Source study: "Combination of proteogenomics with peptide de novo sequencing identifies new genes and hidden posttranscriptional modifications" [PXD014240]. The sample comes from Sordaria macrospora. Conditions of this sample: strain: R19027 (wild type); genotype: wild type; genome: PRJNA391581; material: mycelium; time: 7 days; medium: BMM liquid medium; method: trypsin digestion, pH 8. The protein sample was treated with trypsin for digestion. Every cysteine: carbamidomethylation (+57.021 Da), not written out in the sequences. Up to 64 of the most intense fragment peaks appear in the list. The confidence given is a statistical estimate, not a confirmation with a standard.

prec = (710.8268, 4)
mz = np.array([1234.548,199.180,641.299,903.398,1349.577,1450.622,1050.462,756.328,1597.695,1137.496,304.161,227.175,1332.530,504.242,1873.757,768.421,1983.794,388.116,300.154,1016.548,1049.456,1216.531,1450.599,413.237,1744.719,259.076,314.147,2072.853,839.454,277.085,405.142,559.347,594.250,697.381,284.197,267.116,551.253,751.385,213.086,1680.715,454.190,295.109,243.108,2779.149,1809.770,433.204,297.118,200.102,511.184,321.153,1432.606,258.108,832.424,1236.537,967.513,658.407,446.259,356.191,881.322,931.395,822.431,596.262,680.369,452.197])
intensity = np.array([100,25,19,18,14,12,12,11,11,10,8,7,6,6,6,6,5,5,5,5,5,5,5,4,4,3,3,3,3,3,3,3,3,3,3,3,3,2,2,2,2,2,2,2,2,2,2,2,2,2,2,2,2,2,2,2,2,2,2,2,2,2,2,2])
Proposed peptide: LIGELGNAAQEM[+15.9949]FTDPSFFDHAEER, 99%
Precursor error: +0.8 ppm; Cleavages seen: 20 of 24; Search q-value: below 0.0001; Protein match: HAM1-like N-terminal domain-containing protein (SMACR_08338, A0A8S8ZQS4); Taxon: Sordaria macrospora
Ion assignments: 1234.548 -> y10, 199.180 -> a2, 641.299 -> y5, 903.398 -> y7, 1349.577 -> y11, 1450.622 -> y12, 1050.462 -> y8, 756.328 -> y6, 1597.695 -> y13, 1137.496 -> y9, 304.161 -> y2, 227.175 -> b2, 1332.530 -> y11-NH3, 504.242 -> y4, 1873.757 -> y15, 768.421 -> b8, 1983.794 -> y16-H2O, 300.154 -> int(IGE), 1216.531 -> y10-H2O, 413.237 -> b4, 1744.719 -> y14, 259.076 -> int(EM[+15.9949]-H2O), 314.147 -> int(GNAA), 2072.853 -> y17, 839.454 -> b9, 277.085 -> int(EM[+15.9949]), 405.142 -> int(QEM[+15.9949]), 697.381 -> b7, 284.197 -> b3, 267.116 -> int(M[+15.9949]F-CO), 751.385 -> b8-NH3, 213.086 -> int(DP), 295.109 -> int(M[+15.9949]F), 243.108 -> int(GNA), 1809.770 -> y15-CH4SO, 433.204 -> y3, 200.102 -> int(AQ), 511.184 -> int(M[+15.9949]FTD), 321.153 -> y5^2+, 1432.606 -> y12-H2O, 258.108 -> int(QE), 967.513 -> b10, 356.191 -> int(LGNA), 822.431 -> b9-NH3, 680.369 -> b7-NH3, 452.197 -> y7^2+